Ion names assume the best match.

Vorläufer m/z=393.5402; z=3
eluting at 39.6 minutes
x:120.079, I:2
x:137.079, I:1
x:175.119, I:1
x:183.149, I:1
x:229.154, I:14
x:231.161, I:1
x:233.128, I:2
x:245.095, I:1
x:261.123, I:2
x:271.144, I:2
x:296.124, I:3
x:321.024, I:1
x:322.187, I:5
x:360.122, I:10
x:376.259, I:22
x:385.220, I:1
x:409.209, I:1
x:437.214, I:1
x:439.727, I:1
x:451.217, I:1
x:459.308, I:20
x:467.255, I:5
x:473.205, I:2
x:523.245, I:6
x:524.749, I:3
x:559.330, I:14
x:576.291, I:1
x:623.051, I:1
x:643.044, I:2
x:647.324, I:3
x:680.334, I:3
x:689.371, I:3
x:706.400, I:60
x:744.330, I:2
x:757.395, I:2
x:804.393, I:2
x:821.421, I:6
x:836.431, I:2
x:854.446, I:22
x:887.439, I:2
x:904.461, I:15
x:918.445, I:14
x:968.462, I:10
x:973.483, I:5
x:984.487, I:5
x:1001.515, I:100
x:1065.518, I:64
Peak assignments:
ion	m/z
y8-CH4SO	1001.515
y8	1065.518
y5	706.400
y7-CH4SO	904.461
y7	968.462
internal-PM(+15.99)D	360.122
y6	821.421
y2	322.187
y8-NH3(2+)	524.749
y5-NH3	689.371
y6-NH3	804.393
b4	473.205
immonium F	120.079
internal-PM(+15.99)DLRD	744.330
b4-CH4SO	409.209
y4-NH3	576.291
y3	437.214
internal-DLR	385.220
a2	183.149
Assignment: LPM(+15.99)DLRDRF [high, 99%]
PTMs: oxidation on M3
Calculated monoisotopic mass: 1177.5914 Da
Precursor error: +6.3 ppm
Explained intensity: 64%
Backbone bonds with an ion: 6 of 8
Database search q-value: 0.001
Source protein: Inhibitor of growth protein 3 (ING3, Q9NXR8)
Protein positions: 14-22
Organism: Homo sapiens
Precursor neutral mass: 1177.599 Da
Order not fixed by the main ion series: L5-R6, R8-F9

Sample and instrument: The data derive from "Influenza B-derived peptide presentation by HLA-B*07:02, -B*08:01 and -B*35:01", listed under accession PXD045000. Biological source: Homo sapiens. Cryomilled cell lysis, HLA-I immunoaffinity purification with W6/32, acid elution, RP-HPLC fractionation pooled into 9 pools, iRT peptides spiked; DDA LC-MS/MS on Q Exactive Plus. Recorded for this sample: strain: C1R.B*35:01; material: B-lymphoblastoid cells; genotype: transfected with HLA-B*35:01; treatment: uninfected; extract: HLA class I peptides immunopurified with W6/32 antibody; fraction: pool 2. The analysis was done without digesting the sample with a protease.